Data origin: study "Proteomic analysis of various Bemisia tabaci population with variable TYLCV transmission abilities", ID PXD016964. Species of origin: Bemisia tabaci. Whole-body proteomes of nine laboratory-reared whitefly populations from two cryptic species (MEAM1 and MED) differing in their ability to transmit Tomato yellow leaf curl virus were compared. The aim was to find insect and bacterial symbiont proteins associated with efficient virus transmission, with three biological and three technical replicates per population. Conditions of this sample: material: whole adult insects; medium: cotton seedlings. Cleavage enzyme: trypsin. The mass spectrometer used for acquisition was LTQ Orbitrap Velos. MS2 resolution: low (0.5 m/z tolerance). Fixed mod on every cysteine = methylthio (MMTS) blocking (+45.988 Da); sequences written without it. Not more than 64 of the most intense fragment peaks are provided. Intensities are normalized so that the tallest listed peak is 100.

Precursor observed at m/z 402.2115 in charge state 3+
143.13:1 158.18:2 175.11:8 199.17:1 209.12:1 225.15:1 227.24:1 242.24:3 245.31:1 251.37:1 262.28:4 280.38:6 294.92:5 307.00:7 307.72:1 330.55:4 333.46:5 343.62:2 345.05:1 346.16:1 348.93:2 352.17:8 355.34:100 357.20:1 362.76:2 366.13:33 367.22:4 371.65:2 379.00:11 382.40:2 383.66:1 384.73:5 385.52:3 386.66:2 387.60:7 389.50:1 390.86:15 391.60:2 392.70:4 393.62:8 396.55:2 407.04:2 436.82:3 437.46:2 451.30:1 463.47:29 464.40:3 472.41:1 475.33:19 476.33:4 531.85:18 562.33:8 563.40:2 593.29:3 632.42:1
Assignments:
mz,ion
175.11,y1
280.38,b3
307.00,y6^2
333.46,y3
355.34,y10^3
366.13,b7^2
379.00,y11^3
436.82,b9^2
463.47,y9^2 or b10-18^2
475.33,y5
476.33,y5 isotope
531.85,y10^2
593.29,b6
Proposed sequence: AAHLAEHAAASR
Confidence: very strong
Lower-ranked matches: none found
Chemical formula: C50H81N19O16
Theoretical neutral mass: 1203.6109 Da
Error: +1.5 ppm
Matched intensity: 67%
Cleavages seen: 7 of 11
Protein match: Cuticle protein (BEMITA_LOCUS7660, A0A9P0F4L8)
Location: 418-429
Observed mass: 1203.613 Da